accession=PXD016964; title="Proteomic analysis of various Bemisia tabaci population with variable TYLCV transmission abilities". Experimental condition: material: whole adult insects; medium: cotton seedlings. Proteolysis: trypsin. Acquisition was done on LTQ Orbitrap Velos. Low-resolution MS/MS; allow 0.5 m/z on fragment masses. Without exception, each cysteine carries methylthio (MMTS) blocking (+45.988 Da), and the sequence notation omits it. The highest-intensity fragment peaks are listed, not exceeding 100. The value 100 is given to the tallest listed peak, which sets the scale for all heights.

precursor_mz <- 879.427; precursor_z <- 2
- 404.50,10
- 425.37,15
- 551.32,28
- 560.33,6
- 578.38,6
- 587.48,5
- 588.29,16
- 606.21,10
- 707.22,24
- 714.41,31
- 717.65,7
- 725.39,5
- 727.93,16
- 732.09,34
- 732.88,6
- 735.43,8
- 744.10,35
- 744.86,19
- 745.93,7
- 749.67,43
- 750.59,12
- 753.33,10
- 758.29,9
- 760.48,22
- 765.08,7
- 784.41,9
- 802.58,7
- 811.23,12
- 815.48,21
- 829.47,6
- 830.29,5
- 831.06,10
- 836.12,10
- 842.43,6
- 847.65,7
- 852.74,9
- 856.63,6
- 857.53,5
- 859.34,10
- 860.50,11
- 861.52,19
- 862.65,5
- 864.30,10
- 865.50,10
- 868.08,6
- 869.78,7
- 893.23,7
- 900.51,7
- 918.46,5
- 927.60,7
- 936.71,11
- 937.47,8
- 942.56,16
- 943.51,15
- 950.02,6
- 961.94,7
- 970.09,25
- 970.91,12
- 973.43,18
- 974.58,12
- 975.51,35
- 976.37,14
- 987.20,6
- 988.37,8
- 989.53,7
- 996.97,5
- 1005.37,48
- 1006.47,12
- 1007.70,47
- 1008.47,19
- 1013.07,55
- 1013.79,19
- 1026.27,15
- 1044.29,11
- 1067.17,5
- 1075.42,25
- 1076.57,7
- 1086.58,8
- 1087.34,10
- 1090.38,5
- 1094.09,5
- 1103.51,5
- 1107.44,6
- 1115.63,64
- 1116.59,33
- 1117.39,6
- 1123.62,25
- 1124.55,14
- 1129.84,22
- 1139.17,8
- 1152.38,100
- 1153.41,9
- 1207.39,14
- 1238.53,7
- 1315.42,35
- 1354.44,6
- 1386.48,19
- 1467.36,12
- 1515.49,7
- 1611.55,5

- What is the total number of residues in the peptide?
  It contains 14 residues.

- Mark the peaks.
  y5: 551.32
y6: 714.41
y8: 1005.37
y9: 1152.38
y10: 1315.42
y11: 1386.48
y12: 1515.49
y12^2: 758.29
b5: 606.21
b6: 753.33
b8: 1044.29
b9: 1207.39
b10: 1354.44
b11: 1467.36
y7-H2O: 859.34
y8-NH3: 988.37
b5-H2O: 588.29
b7-NH3: 864.30
b8-H2O: 1026.27
y8 isotope: 1006.47
y9 isotope: 1153.41

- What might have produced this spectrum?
  ELEAYFQYYFLGSK, probability 99%

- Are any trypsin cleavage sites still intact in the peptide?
  Zero missed sites.